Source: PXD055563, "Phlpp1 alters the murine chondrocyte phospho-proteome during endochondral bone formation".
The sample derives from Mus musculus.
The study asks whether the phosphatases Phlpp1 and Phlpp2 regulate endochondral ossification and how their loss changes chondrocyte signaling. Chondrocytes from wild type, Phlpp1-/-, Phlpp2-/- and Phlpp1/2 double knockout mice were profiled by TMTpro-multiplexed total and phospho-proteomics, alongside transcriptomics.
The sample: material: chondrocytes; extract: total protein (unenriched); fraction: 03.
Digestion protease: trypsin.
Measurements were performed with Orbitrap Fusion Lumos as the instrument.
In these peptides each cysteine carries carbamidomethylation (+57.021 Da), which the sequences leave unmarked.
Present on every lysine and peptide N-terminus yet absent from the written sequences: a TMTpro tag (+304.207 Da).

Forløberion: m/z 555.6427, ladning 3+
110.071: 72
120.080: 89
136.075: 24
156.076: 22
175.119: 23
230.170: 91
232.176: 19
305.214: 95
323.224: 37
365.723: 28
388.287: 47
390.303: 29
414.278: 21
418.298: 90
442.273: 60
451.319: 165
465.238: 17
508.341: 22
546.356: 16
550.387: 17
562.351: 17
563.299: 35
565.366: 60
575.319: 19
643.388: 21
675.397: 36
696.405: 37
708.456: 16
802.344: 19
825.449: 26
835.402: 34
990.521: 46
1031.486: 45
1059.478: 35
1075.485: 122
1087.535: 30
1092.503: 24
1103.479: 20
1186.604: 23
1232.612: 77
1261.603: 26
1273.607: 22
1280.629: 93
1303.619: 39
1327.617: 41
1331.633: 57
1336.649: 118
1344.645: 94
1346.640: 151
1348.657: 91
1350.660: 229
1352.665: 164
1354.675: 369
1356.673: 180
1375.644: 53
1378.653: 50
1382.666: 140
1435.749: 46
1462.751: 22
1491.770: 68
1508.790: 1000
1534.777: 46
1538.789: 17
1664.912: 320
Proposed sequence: LQEMESAVK with a sodium ion in place of a proton (+21.982 Da) (unlocalised) (0.40)
Measured neutral mass: 1663.906 Da
Ions assigned: 451.319 y1, 550.387 y2, 708.456 y4, 990.521 y6, 418.298 b1, 546.356 b2, 675.397 b3, 390.303 a1, 1664.912 precursor, 305.214 cleaved tag